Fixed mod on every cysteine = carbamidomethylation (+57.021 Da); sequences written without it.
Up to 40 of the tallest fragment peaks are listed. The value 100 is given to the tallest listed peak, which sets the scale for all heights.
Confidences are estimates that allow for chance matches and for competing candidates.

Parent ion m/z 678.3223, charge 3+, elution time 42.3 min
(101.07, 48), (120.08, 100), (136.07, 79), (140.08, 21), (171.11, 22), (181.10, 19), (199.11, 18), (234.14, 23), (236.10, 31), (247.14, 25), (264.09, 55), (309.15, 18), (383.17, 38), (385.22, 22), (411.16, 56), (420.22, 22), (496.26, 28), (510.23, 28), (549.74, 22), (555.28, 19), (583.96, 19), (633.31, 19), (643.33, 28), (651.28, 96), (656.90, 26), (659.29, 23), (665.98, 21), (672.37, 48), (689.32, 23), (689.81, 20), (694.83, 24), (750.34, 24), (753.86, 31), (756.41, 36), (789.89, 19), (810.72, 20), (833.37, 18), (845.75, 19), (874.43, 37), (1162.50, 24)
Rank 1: (+43.01)-GYFVQPTVFSNVTDEMR (toss-up)
Measured neutral mass: 2031.945 Da
Assigned peaks: 101.07 = imm(Q), 120.08 = imm(F), 136.07 = imm(Y), 236.10 = a2+, 247.14 = int FV, 264.09 = b2+, 383.17 = a3+, 411.16 = b3+, 510.23 = b4+, 549.74 = y9++, 651.28 = y5+, 689.32 = y12-H2O++, 689.81 = y12-NH3++, 750.34 = y6+

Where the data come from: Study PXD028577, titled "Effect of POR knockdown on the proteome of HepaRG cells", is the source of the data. Species sampled: Homo sapiens. Digestion protease: trypsin. MS instrument: 6550 iFunnel Q-TOF LC/MS.